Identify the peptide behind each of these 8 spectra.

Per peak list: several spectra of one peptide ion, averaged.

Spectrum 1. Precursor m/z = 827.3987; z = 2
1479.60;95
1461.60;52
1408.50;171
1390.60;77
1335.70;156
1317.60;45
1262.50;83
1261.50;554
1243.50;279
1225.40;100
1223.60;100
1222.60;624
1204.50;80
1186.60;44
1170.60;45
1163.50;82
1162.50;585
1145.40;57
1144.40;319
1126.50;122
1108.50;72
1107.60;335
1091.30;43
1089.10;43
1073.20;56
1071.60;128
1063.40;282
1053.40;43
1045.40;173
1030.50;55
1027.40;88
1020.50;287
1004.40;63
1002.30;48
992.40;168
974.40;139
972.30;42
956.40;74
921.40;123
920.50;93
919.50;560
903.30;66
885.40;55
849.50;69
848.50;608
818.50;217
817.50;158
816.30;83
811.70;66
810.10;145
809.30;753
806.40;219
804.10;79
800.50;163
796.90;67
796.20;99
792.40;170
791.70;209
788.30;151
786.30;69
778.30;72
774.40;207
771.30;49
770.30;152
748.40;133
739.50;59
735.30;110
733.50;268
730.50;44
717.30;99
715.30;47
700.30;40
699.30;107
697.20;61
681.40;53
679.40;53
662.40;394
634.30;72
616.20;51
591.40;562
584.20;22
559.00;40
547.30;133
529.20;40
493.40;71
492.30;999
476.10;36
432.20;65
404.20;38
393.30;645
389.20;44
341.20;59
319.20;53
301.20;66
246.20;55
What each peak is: 246.20 -> y2; 301.20 -> b3-H2O; 319.20 -> b3; 393.30 -> y3; 404.20 -> a4; 432.20 -> b4; 492.30 -> y4; 493.40 -> y4 isotope; 529.20 -> b5-H2O; 547.30 -> b5; 591.40 -> y5; 616.20 -> b6-H2O; 634.30 -> b6; 662.40 -> y6; 717.30 -> b7-H2O; 733.50 -> y7; 735.30 -> b7; 748.40 -> y14++; 778.30 -> a8; 788.30 -> b8-H2O; 806.40 -> b8; 818.50 -> prec-H2O++; 848.50 -> y8; 849.50 -> y8 isotope; 903.30 -> b9-H2O; 919.50 -> y9; 920.50 -> y9 isotope; 921.40 -> b9; 974.40 -> b10-H2O; 992.40 -> b10; 1020.50 -> y10; 1045.40 -> b11-H2O; 1063.40 -> b11; 1107.60 -> y11; 1108.50 -> y11 isotope; 1144.40 -> b12-H2O; 1145.40 -> b12-H2O isotope; 1162.50 -> b12; 1163.50 -> b12 isotope; 1204.50 -> y12-H2O; 1222.60 -> y12; 1223.60 -> y12 isotope; 1243.50 -> b13-H2O; 1261.50 -> b13; 1262.50 -> b13 isotope; 1317.60 -> y13-H2O; 1335.70 -> y13; 1390.60 -> b14-H2O; 1408.50 -> b14; 1461.60 -> b15-H2O; 1479.60 -> b15
Candidate peptides:
- ASC(cam)IDSTADAAVVFAR (99%)
Calculated monoisotopic mass: 1652.7828 Da
Protein's organism: Schizosaccharomyces pombe

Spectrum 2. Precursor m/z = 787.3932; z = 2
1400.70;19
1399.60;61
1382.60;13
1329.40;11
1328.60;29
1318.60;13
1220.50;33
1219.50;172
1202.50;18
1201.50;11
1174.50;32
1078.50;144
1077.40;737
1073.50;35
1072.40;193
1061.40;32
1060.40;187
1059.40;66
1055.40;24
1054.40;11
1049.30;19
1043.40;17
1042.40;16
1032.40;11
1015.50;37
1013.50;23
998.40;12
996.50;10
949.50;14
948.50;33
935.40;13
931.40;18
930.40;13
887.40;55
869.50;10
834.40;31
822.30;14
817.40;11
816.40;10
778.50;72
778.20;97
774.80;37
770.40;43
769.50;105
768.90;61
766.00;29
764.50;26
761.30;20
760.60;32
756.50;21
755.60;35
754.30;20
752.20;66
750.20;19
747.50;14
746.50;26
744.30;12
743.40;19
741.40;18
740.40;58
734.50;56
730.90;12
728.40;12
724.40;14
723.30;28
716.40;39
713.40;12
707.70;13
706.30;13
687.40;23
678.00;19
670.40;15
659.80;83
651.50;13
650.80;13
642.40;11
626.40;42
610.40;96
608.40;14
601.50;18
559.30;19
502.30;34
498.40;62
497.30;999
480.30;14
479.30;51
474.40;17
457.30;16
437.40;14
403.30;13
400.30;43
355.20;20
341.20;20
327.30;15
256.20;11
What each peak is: 355.20 -> b4; 400.30 -> y4; 479.30 -> y5-H2O; 497.30 -> y5; 498.40 -> y5 isotope; 502.30 -> b5; 610.40 -> y11++; 626.40 -> y6; 659.80 -> y12++; 687.40 -> b7; 716.40 -> y13++; 723.30 -> y7-NH3; 724.40 -> y7-NH3 isotope; 740.40 -> y7; 741.40 -> y7 isotope; 778.20 -> prec-H2O++; 834.40 -> b8; 887.40 -> y8; 948.50 -> b9; 949.50 -> b9 isotope; 1015.50 -> y9; 1055.40 -> y10-NH3; 1059.40 -> b10-H2O; 1060.40 -> b10-NH3; 1061.40 -> b10-NH3 isotope; 1072.40 -> y10; 1073.50 -> y10 isotope; 1077.40 -> b10; 1078.50 -> b10 isotope; 1174.50 -> b11; 1219.50 -> y11; 1220.50 -> y11 isotope; 1328.60 -> b13; 1329.40 -> b13 isotope; 1399.60 -> b14; 1400.70 -> b14 isotope
Candidate peptides:
- AALVFGQM(ox)NEPPGAR (99%)
Calculated monoisotopic mass: 1572.7719 Da
Protein's organism: Schizosaccharomyces pombe

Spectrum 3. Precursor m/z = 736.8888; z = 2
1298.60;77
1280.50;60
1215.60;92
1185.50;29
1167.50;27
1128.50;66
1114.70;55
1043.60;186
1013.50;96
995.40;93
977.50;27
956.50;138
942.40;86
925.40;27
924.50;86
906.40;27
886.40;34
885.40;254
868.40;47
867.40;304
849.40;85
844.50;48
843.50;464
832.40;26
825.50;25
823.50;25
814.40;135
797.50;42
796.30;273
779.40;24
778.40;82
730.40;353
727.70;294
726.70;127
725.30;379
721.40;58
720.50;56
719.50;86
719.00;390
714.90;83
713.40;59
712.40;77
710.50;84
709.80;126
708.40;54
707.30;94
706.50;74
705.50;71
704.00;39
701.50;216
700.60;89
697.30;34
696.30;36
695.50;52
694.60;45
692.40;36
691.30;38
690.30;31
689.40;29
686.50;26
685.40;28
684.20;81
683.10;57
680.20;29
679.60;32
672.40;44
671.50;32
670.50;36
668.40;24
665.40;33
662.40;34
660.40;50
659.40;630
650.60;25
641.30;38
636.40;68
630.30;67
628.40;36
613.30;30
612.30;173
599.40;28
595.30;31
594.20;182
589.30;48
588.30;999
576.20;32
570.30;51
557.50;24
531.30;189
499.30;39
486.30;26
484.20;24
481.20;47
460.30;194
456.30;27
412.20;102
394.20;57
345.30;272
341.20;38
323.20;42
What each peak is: 341.20 -> b3-H2O; 345.30 -> y3; 412.20 -> b4-H2O; 460.30 -> y4; 499.30 -> b5-H2O; 531.30 -> y5; 570.30 -> y6-H2O; 588.30 -> y6; 589.30 -> y6 isotope; 612.30 -> b6-H2O; 630.30 -> b6; 641.30 -> y7-H2O; 659.40 -> y7; 660.40 -> y7 isotope; 712.40 -> y8-H2O; 725.30 -> b7-H2O; 727.70 -> prec-H2O++; 730.40 -> y8; 814.40 -> b8; 825.50 -> y9-H2O; 843.50 -> y9; 844.50 -> y9 isotope; 867.40 -> b9-H2O; 885.40 -> b9; 886.40 -> b9 isotope; 924.50 -> b10-H2O; 942.40 -> b10; 956.50 -> y10; 1013.50 -> b11; 1043.60 -> y11; 1114.70 -> y12; 1128.50 -> b12; 1167.50 -> b13-H2O; 1185.50 -> b13; 1215.60 -> y13; 1298.60 -> b14
Candidate peptides:
- EQTASLIAAGADGLR (99%)
Calculated monoisotopic mass: 1471.7631 Da
Protein's organism: Schizosaccharomyces pombe

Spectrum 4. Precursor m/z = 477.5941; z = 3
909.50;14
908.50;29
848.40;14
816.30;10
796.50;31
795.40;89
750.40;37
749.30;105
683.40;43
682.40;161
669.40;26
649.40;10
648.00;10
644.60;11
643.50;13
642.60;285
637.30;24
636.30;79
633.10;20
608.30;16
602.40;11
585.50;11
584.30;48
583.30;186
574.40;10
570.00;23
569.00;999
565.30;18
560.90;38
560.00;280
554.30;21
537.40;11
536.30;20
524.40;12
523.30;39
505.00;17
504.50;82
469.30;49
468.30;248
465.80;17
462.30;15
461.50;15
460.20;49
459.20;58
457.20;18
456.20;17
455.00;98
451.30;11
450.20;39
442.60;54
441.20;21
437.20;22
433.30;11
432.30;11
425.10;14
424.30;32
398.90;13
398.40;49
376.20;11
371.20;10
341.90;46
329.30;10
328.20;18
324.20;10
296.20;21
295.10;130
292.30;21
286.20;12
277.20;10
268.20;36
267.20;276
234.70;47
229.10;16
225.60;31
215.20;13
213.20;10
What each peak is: 234.70 -> y4++; 267.20 -> a2 or y2-NH3; 292.30 -> y5++; 295.10 -> b2; 341.90 -> y6++; 398.40 -> y7++; 424.30 -> b3; 450.20 -> y4-H2O; 451.30 -> y4-H2O isotope; 455.00 -> y8++; 468.30 -> y4; 469.30 -> y4 isotope; 504.50 -> y9++; 523.30 -> b4; 524.40 -> b4 isotope; 560.00 -> y10-H2O++; 569.00 -> y10++; 583.30 -> y5; 584.30 -> y5 isotope; 636.30 -> b5; 637.30 -> b5 isotope; 642.60 -> y11++; 682.40 -> y6; 683.40 -> y6 isotope; 749.30 -> b6; 750.40 -> b6 isotope; 795.40 -> y7; 796.50 -> y7 isotope; 908.50 -> y8; 909.50 -> y8 isotope
Candidate peptides:
- FFEVILVDPSHK (99%)
Calculated monoisotopic mass: 1429.7606 Da

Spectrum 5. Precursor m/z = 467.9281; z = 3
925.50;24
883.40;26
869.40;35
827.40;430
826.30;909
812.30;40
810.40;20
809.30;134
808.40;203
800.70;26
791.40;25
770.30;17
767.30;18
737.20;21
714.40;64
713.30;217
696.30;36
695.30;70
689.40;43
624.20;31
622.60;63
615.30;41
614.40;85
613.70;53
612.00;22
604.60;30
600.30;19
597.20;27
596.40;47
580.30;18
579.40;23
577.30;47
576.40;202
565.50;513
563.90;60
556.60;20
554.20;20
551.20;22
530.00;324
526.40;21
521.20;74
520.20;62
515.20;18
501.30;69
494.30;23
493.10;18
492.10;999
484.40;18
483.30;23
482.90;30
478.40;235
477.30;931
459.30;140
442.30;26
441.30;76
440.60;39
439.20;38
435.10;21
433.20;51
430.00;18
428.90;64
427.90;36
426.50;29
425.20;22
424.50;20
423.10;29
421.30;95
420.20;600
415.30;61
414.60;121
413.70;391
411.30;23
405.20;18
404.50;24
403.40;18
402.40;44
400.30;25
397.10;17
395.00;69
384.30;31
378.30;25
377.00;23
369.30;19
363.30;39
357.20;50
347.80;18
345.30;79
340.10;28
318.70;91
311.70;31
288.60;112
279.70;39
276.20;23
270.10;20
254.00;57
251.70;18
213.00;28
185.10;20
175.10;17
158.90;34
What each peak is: 276.20 -> y2; 288.60 -> y6++; 363.30 -> y3; 413.70 -> b8++; 420.20 -> y4; 421.30 -> y4 isotope; 459.30 -> y5-H2O; 477.30 -> y5; 478.40 -> y5 isotope; 492.10 -> b10++; 501.30 -> b5; 576.40 -> y6; 577.30 -> y6 isotope; 596.40 -> b6-H2O; 614.40 -> b6; 615.30 -> b6 isotope; 689.40 -> y7; 713.30 -> b7; 714.40 -> b7 isotope; 925.50 -> b9
Candidate peptides:
- ASVNEIVLVGGSTR (99%)
Calculated monoisotopic mass: 1400.7623 Da
Protein's organism: Schizosaccharomyces pombe

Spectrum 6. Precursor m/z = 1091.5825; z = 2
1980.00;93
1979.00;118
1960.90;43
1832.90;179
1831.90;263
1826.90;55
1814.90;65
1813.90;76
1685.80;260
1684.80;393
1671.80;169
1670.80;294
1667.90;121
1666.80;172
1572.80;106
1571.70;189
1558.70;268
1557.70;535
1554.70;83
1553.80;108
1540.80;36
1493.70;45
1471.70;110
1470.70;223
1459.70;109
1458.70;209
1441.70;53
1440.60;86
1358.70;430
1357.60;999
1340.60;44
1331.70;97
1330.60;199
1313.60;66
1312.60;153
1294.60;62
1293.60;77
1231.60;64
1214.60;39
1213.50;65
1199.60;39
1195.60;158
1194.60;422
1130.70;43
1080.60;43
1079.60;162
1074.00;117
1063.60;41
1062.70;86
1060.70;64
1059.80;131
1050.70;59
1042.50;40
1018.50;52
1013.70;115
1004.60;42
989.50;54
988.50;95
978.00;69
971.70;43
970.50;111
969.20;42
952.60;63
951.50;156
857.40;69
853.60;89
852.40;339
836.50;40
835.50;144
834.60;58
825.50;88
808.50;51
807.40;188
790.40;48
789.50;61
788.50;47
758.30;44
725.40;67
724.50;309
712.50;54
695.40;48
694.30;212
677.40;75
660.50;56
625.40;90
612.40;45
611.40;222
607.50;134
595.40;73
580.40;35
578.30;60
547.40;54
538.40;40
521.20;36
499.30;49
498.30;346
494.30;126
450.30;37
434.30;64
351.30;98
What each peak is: 351.30 -> y3; 494.30 -> b7-H2O; 498.30 -> y4; 499.30 -> y4 isotope; 611.40 -> y5; 612.40 -> y5 isotope; 625.40 -> b8; 694.30 -> b9-H2O; 695.40 -> b9-H2O isotope; 724.50 -> y6; 725.40 -> y6 isotope; 807.40 -> b10-H2O; 808.50 -> b10-H2O isotope; 825.50 -> b10; 852.40 -> y7; 853.60 -> y7 isotope; 951.50 -> y8; 952.60 -> y8 isotope; 970.50 -> b11-H2O; 978.00 -> y18++; 988.50 -> b11; 989.50 -> b11 isotope; 1013.70 -> y19++; 1079.60 -> y9; 1080.60 -> y9 isotope; 1194.60 -> y10; 1195.60 -> y10 isotope; 1213.50 -> b13-H2O; 1231.60 -> b13; 1312.60 -> b14-H2O; 1330.60 -> b14; 1331.70 -> b14 isotope; 1340.60 -> y11-NH3; 1357.60 -> y11; 1358.70 -> y11 isotope; 1440.60 -> b15-H2O; 1458.70 -> b15; 1459.70 -> b15 isotope; 1470.70 -> y12; 1471.70 -> y12 isotope; 1540.80 -> y13-NH3; 1553.80 -> b16-H2O; 1554.70 -> b16-H2O isotope; 1557.70 -> y13; 1558.70 -> y13 isotope; 1571.70 -> b16; 1572.80 -> b16 isotope; 1666.80 -> b17-H2O; 1667.90 -> b17-H2O isotope; 1670.80 -> y14; 1671.80 -> y14 isotope; 1684.80 -> b17; 1685.80 -> b17 isotope; 1813.90 -> b18-H2O; 1826.90 -> y16; 1831.90 -> b18; 1832.90 -> b18 isotope; 1960.90 -> b19-H2O; 1979.00 -> b19; 1980.00 -> b19 isotope
Candidate peptides:
- GVAGAGVLSIYDQVQLLM(ox)FGK (99%)
Calculated monoisotopic mass: 2181.1504 Da
Protein's organism: Schizosaccharomyces pombe

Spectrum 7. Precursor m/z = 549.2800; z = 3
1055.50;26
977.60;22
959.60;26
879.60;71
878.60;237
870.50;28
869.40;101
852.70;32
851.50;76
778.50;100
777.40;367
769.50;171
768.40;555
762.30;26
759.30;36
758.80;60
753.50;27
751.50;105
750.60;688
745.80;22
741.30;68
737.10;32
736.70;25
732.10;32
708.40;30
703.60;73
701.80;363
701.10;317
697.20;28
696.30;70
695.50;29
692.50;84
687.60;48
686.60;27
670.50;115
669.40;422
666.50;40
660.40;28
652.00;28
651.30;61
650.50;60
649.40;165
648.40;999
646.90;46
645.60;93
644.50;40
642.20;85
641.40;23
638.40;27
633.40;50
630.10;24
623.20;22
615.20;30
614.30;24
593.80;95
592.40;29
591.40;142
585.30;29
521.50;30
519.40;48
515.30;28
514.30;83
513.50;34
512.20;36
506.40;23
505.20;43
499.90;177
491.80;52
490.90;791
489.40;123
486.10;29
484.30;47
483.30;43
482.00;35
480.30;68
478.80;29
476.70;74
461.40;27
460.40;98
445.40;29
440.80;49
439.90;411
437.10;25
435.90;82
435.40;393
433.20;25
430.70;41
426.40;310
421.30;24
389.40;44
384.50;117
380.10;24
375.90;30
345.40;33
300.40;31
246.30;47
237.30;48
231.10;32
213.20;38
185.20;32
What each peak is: 246.30 -> y2; 345.40 -> y3; 426.40 -> b8-H2O++; 435.40 -> b8++; 439.90 -> y8++; 460.40 -> y4; 461.40 -> y4 isotope; 483.30 -> b4; 489.40 -> y9++; 490.90 -> b9-H2O++; 499.90 -> b9++; 591.40 -> y5; 592.40 -> y5 isotope; 593.80 -> b11++; 648.40 -> y6; 649.40 -> y6 isotope; 669.40 -> b6; 670.50 -> b6 isotope; 701.10 -> b13++; 750.60 -> b14++; 768.40 -> b7; 769.50 -> b7 isotope; 777.40 -> y7; 778.50 -> y7 isotope; 869.40 -> b8; 870.50 -> b8 isotope; 878.60 -> y8; 879.60 -> y8 isotope; 977.60 -> y9; 1055.50 -> b10
Candidate peptides:
- HVVFGEVTEGMDVVK (99%)
Calculated monoisotopic mass: 1644.8181 Da
Protein's organism: Schizosaccharomyces pombe

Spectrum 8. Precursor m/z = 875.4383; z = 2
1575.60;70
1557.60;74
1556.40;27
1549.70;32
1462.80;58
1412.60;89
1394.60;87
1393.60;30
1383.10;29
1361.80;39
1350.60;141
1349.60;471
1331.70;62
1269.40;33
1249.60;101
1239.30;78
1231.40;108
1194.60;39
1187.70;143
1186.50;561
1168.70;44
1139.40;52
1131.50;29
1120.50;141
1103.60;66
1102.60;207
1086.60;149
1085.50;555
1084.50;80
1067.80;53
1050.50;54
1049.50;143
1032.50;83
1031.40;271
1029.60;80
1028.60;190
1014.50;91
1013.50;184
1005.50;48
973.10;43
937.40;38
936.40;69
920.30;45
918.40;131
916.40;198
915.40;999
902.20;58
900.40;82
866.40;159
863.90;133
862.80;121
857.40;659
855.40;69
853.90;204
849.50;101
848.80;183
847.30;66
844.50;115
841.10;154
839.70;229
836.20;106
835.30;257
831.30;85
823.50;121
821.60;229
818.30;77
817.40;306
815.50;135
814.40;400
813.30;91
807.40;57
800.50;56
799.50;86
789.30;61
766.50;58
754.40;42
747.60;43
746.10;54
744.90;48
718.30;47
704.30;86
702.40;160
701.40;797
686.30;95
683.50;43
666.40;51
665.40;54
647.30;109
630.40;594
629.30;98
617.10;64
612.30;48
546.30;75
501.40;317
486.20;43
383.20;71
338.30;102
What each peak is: 338.30 -> y2; 383.20 -> b4-H2O; 501.40 -> y3; 546.30 -> b5-H2O; 612.30 -> y4-H2O; 630.40 -> y4; 647.30 -> b6-H2O; 665.40 -> b6; 701.40 -> y5; 702.40 -> y5 isotope; 704.30 -> b7-H2O; 807.40 -> a8; 814.40 -> y6; 815.50 -> y6 isotope; 817.40 -> b8-H2O; 818.30 -> b8-H2O isotope; 835.30 -> b8; 836.20 -> b8 isotope; 866.40 -> prec-H2O++; 915.40 -> y7; 916.40 -> y7 isotope; 918.40 -> b9-H2O; 936.40 -> b9; 937.40 -> b9 isotope; 1028.60 -> y8; 1029.60 -> y8 isotope; 1031.40 -> b10-H2O; 1032.50 -> b10-H2O isotope; 1049.50 -> b10; 1050.50 -> b10 isotope; 1085.50 -> y9; 1086.60 -> y9 isotope; 1102.60 -> b11-H2O; 1103.60 -> b11-H2O isotope; 1120.50 -> b11; 1168.70 -> y10-H2O; 1186.50 -> y10; 1187.70 -> y10 isotope; 1249.60 -> b12; 1331.70 -> y11-H2O; 1349.60 -> y11; 1350.60 -> y11 isotope; 1394.60 -> b13-H2O; 1412.60 -> b13; 1462.80 -> y12; 1549.70 -> y13; 1557.60 -> b14-H2O; 1575.60 -> b14
Candidate peptides:
- EASIYTGITLAEYYR (99%)
Calculated monoisotopic mass: 1748.8621 Da
Protein's organism: Schizosaccharomyces pombe

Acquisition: Sampled organism(s): Schizosaccharomyces pombe. Acquired with CID fragmentation. Fragment m/z values are accurate only to about 0.5.